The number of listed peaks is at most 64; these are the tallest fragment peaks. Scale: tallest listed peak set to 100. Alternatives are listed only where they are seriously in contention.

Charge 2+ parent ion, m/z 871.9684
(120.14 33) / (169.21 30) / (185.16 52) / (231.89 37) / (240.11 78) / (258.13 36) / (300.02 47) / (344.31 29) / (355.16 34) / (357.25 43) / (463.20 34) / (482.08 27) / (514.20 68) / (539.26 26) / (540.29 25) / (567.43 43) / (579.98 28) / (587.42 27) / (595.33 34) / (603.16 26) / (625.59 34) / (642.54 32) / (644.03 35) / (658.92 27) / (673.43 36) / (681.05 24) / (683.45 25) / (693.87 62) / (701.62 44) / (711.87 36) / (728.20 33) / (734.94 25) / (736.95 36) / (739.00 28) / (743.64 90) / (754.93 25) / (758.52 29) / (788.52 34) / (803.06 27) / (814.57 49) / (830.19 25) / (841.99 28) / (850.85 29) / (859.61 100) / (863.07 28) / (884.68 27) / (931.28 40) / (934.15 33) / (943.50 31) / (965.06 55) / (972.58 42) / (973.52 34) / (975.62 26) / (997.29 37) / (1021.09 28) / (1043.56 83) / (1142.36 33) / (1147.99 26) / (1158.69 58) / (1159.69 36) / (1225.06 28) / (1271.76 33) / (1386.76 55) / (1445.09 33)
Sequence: GTVVDLDALADALKEGR [99%]
Calculated monoisotopic mass: 1741.9210 Da
Precursor mass error: +0.7 ppm
Share of listed intensity explained: 38%
Bonds covered: 9 of 16
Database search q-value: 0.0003
Observed mass: 1741.922 Da
Assignments:
(120.14 33) "unassigned" / (169.21 30) "unassigned" / (185.16 52) "unassigned" / (231.89 37) "unassigned" / (240.11 78) "b3-H2O" / (258.13 36) "b3" / (300.02 47) "unassigned" / (344.31 29) "unassigned" / (355.16 34) "unassigned" / (357.25 43) "b4" / (463.20 34) "unassigned" / (482.08 27) "unassigned" / (514.20 68) "unassigned" / (539.26 26) "unassigned" / (540.29 25) "unassigned" / (567.43 43) "b6-H2O" / (579.98 28) "y11++" / (587.42 27) "unassigned" / (595.33 34) "unassigned" / (603.16 26) "unassigned" / (625.59 34) "unassigned" / (642.54 32) "unassigned" / (644.03 35) "unassigned" / (658.92 27) "unassigned" / (673.43 36) "y6" / (681.05 24) "unassigned" / (683.45 25) "unassigned" / (693.87 62) "y13++" / (701.62 44) "unassigned" / (711.87 36) "unassigned" / (728.20 33) "unassigned" / (734.94 25) "unassigned" / (736.95 36) "unassigned" / (739.00 28) "unassigned" / (743.64 90) "y14++" / (754.93 25) "unassigned" / (758.52 29) "unassigned" / (788.52 34) "y7" / (803.06 27) "unassigned" / (814.57 49) "unassigned" / (830.19 25) "unassigned" / (841.99 28) "unassigned" / (850.85 29) "unassigned" / (859.61 100) "y8" / (863.07 28) "precursor-H2O++" / (884.68 27) "b9" / (931.28 40) "unassigned" / (934.15 33) "unassigned" / (943.50 31) "unassigned" / (965.06 55) "unassigned" / (972.58 42) "y9" / (973.52 34) "unassigned" / (975.62 26) "unassigned" / (997.29 37) "unassigned" / (1021.09 28) "unassigned" / (1043.56 83) "y10" / (1142.36 33) "unassigned" / (1147.99 26) "unassigned" / (1158.69 58) "y11" / (1159.69 36) "y11 13C" / (1225.06 28) "unassigned" / (1271.76 33) "y12" / (1386.76 55) "y13" / (1445.09 33) "unassigned"

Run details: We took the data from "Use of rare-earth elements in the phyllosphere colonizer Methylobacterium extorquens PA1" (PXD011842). Sample source (organism): Methylorubrum extorquens PA1. Sample details: strain: PA1; material: bacterial cells. Proteins were digested with trypsin. Setup: Orbitrap Fusion, HCD. Fragment m/z values are accurate only to about 0.5.